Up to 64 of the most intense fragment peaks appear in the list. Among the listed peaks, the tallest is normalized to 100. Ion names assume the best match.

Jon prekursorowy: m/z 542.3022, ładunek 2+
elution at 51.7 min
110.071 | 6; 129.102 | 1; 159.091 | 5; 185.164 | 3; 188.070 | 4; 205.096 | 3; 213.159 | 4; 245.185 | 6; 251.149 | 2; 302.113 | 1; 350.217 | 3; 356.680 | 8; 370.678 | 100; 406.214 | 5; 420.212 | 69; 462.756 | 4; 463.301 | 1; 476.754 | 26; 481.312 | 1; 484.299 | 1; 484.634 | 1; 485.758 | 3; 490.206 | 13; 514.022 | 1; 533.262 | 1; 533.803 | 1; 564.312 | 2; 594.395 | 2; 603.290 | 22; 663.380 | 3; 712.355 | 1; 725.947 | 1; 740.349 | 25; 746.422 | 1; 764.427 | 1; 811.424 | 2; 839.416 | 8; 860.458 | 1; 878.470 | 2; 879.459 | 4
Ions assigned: immonium H at 110.071, int. VL-CO at 185.164, int. VL at 213.159, y2 at 245.185, int. LH at 251.149, int. LHV at 350.217, b6(2+) at 370.678, b7(2+) at 420.212, y4-H2O at 463.301, b8(2+) at 476.754, y4 at 481.312, b4 at 490.206, y5 at 594.395, b5 at 603.290, a6 at 712.355, b6 at 740.349, a7 at 811.424, b7 at 839.416
Proposed sequence: RMSDLHVLL, firm
Mods: none
Monoisotopic mass: 1082.5906 Da
Explained intensity: 84%
Cleavages seen: 5 of 8
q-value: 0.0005
Taxon: Homo sapiens
Observed mass: 1082.590 Da
Order not shown by the fragments: R1-D4

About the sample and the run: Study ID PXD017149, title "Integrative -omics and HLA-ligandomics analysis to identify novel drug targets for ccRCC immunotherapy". Sample origin: Homo sapiens. The sample: material: tumor tissue; clinical group: clear cell renal cell carcinoma; extract: HLA class I peptides (W6/32 immunoprecipitation). Which protease was used? None; the peptides were measured undigested. Run on LTQ Orbitrap, fragmented with HCD.